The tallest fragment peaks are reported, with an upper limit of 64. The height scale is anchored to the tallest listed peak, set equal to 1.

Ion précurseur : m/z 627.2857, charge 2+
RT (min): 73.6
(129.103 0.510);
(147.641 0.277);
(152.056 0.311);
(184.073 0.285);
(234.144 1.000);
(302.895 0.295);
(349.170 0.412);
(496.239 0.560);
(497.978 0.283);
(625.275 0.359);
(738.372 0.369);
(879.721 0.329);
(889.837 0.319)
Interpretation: GGNSAEIEFDSK - 90%
Modifications: none; Calculated mass: 1252.5572 Da; Mass error: -0.2 ppm; Observed mass: 1252.557 Da; Peptide ends: one end was not made by the enzyme
Fragment matches: [(129.103, "y1-H2O"), (234.144, "y2"), (349.170, "y3"), (496.239, "y4"), (625.275, "y5"), (738.372, "y6")]

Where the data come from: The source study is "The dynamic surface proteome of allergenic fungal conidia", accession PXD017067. The proteins underwent trypsin digestion. The mass spectrometer was Q Exactive.